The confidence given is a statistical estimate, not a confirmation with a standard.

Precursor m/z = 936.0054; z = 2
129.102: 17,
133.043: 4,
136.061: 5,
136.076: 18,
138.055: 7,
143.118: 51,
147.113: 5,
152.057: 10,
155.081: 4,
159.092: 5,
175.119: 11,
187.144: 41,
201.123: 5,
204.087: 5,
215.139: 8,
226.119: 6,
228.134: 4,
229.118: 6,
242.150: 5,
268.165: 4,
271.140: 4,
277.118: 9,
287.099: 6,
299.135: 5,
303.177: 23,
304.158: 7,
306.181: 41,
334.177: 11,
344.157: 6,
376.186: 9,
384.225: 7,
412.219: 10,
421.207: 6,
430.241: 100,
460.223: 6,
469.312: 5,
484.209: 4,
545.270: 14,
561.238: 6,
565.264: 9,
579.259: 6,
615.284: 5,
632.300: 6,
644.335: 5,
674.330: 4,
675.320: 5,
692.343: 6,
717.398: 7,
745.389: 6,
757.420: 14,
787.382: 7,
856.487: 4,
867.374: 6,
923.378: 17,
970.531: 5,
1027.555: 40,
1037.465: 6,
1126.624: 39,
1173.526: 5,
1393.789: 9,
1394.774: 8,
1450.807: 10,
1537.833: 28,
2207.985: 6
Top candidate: (cam)-LYSGPGIVGNVLVDPSAR, 70%; else something else, 30%
Observed mass: 1869.996 Da
Explained peaks:
immonium Y: 136.076
a1: 143.118
GP internal: 155.081
y1: 175.119
PGI internal: 268.165
VGN internal: 271.140
SGPG internal: 299.135
a2: 306.181
b2: 334.177
IVGN internal: 384.225
b3: 421.207
y4: 430.241
b4-H2O: 460.223
y5: 545.270
b6: 632.300
y6: 644.335
y15-NH3^2: 717.398
b7: 745.389
y7: 757.420
y8: 856.487
y9: 970.531
y10: 1027.555
y11: 1126.624
y14: 1393.789
y15: 1450.807
y16: 1537.833

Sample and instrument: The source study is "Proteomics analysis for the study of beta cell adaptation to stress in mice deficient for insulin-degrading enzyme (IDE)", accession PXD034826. The sample comes from Mus musculus. Conditions of this sample: strain: NOD; material: pancreatic islets. Enzyme used for proteolysis: trypsin. Instrument used: timsTOF. Fragment peaks have been charge-reduced to 1+ wherever their charge could be determined.